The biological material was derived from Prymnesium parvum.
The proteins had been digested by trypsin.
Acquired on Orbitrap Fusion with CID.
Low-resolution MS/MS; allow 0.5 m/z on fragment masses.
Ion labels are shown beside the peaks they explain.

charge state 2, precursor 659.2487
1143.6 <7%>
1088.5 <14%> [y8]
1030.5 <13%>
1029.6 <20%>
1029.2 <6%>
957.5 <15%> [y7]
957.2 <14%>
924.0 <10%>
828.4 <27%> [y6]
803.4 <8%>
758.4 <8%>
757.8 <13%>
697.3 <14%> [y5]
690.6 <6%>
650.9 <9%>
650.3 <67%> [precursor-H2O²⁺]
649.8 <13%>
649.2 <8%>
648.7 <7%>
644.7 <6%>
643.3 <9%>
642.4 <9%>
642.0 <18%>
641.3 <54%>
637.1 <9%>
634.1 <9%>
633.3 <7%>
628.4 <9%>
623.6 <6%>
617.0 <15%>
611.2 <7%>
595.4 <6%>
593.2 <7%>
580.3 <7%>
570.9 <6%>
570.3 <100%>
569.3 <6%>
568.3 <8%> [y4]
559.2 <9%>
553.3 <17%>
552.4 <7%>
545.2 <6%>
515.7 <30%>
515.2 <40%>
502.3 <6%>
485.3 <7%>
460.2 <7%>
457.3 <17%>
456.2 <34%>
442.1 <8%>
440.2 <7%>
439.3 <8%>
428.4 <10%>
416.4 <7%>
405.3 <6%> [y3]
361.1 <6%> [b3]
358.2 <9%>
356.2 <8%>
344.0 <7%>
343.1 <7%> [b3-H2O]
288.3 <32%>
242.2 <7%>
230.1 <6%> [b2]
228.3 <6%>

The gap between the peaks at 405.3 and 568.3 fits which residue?
For a gap of 163.0, the match is tyrosine (Y), with residue mass 163.1.

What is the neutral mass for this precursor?
1316.483 Da, calculated as (m/z − 1.00728) × 2.

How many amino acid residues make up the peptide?
10 residues.

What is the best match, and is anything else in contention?
NDMEMEYEEK
How sure: high, 99%